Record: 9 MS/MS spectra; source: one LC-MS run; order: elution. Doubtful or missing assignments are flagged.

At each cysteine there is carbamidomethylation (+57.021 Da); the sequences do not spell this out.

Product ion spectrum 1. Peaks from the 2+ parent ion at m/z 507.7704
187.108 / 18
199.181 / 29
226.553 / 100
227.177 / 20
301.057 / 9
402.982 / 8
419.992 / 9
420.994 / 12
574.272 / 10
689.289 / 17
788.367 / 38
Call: LLVDNNNGR [highly likely]
Chemical formula: C41H71N15O15
Calculated mass: 1013.5254 Da
Cleavages seen: 3 of 8
Residues whose order the peaks leave open: N5-R9
Assignments: {"y7": 788.367, "a2": 199.181, "b2": 227.177, "y6": 689.289, "y5": 574.272}

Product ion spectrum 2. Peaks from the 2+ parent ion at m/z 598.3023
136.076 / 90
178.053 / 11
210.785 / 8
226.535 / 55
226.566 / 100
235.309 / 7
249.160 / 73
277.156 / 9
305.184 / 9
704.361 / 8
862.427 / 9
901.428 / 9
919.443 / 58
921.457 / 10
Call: LYGGTGNDIASK [highly likely]
Chemical formula: C51H82N14O19
Calculated mass: 1194.5881 Da
Cleavages seen: 4 of 11
Residues whose order the peaks leave open: L1-Y2, G4-T5, G6-I9, A10-K12
Assignments: {"Imm-Y": 136.076, "a2": 249.160, "y10": 919.443, "y9": 862.427, "y10-H2O": 901.428, "b2": 277.156, "y3": 305.184, "y7": 704.361}

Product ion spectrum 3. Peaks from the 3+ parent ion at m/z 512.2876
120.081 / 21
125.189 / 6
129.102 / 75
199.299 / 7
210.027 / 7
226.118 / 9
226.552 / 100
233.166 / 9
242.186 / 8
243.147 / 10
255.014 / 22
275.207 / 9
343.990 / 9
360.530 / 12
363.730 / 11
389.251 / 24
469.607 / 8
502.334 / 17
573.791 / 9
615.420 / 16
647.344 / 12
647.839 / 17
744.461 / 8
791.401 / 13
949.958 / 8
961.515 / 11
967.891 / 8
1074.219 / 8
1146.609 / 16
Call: KIFGETDELINKK [almost certain]
Chemical formula: C69H115N17O22
Calculated mass: 1533.8403 Da
Cleavages seen: 7 of 12
Residues whose order the peaks leave open: K1-I2, G4-D7
Assignments: {"y1-H2O": 129.102, "b3": 389.251, "Imm-F": 120.081, "y4": 502.334, "y5": 615.420, "b10": 1146.609, "b7": 791.401, "y11²⁺": 647.344, "y6-H2O²⁺": 363.730, "y2": 275.207, "y6": 744.461, "b2": 242.186}

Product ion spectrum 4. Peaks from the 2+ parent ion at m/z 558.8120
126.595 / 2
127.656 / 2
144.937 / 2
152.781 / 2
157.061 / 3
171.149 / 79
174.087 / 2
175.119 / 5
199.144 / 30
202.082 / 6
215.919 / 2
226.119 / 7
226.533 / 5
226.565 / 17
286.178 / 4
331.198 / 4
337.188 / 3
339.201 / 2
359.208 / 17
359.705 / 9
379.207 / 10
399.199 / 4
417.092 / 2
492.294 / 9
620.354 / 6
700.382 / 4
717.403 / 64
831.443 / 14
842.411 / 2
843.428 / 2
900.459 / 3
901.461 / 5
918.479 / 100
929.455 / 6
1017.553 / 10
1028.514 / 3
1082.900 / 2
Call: VVSNPQLGFR [almost certain]
Chemical formula: C50H81N15O14
Calculated mass: 1115.6087 Da
Cleavages seen: 8 of 9
Residues whose order the peaks leave open: G8-F9
Assignments: {"y8": 918.479, "a2": 171.149, "y6": 717.403, "b2": 199.144, "y6²⁺": 359.208, "y7": 831.443, "y3": 379.207, "y9": 1017.553, "y4": 492.294, "int PQ": 226.119, "y5": 620.354, "int SN": 202.082, "y1": 175.119, "y8-NH3": 901.461, "y6-NH3": 700.382, "b3": 286.178, "y8-H2O": 900.459, "int PQL": 339.201, "int SN-CO": 174.087}

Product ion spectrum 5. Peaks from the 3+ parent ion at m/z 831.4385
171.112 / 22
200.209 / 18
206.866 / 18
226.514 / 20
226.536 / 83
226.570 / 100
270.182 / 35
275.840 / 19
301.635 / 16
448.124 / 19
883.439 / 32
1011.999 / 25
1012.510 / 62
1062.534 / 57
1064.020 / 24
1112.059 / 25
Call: IGVVTGTVSQGEDEYRGAEAVVKK [about even]
Assignments: {"y20²⁺": 1062.534, "b3": 270.182, "y16²⁺": 883.439, "y19²⁺": 1011.999, "y21²⁺": 1112.059, "b2": 171.112}

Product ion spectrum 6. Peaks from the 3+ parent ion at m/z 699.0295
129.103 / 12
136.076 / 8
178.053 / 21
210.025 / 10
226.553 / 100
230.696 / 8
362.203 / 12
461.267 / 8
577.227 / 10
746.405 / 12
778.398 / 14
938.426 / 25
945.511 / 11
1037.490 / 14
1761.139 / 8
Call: VYKELGPSALVCSTEVNTK [highly likely]
Chemical formula: C91H151N23O31S
Calculated mass: 2094.0667 Da
Cleavages seen: 6 of 18
Residues whose order the peaks leave open: V1-A9, S13-E15, N17-K19
Assignments: {"y8": 938.426, "y7": 778.398, "y9": 1037.490, "y3": 362.203, "y1-H2O": 129.103, "b9": 945.511, "Imm-Y": 136.076, "y4": 461.267}

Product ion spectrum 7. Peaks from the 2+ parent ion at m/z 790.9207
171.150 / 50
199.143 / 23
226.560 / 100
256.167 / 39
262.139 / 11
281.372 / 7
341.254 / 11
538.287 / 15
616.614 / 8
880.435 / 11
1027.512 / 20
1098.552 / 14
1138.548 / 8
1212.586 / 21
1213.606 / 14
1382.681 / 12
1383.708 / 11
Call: VVGLNAFDQVYLDK [almost certain]
Chemical formula: C73H113N17O22
Calculated mass: 1579.8246 Da
Cleavages seen: 8 of 13
Residues whose order the peaks leave open: D8-V10, Y11-L12, D13-K14
Assignments: {"a2": 171.150, "b3": 256.167, "b2": 199.143, "y10": 1212.586, "y8": 1027.512, "y4": 538.287, "y9": 1098.552, "y12": 1382.681, "y2": 262.139, "y7": 880.435}

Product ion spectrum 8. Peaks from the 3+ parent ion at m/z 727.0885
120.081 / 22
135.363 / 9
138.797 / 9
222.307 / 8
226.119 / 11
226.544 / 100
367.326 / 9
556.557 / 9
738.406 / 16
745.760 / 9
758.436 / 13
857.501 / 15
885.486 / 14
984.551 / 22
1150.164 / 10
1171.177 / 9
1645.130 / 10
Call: KANPDVIFVPAGIVGDAALIAK [about even]
Assignments: {"Imm-F": 120.081, "b9": 984.551, "b7": 738.406, "y9": 857.501, "b8": 885.486, "y8": 758.436, "int PAG": 226.119}

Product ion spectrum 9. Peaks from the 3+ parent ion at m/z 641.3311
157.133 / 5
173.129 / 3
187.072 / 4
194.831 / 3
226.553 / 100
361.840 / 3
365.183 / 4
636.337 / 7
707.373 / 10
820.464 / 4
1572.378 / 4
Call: DATATVDEVSLIAASIMSK [highly likely]
Chemical formula: C81H140N20O31S
Calculated mass: 1920.9714 Da
Cleavages seen: 5 of 18
Residues whose order the peaks leave open: D1-A2, T3-L11, A14-I16, M17-K19
Assignments: {"y7": 707.373, "y6": 636.337, "y8": 820.464, "b2": 187.072, "y3": 365.183}

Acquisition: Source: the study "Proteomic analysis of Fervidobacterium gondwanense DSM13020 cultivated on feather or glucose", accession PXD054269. Biological source: Fervidobacterium gondwanense DSM 13020. Experimental condition: strain: DSM 13020; genome: CP126501. The digestion used trypsin. Measured on Orbitrap Exploris 480.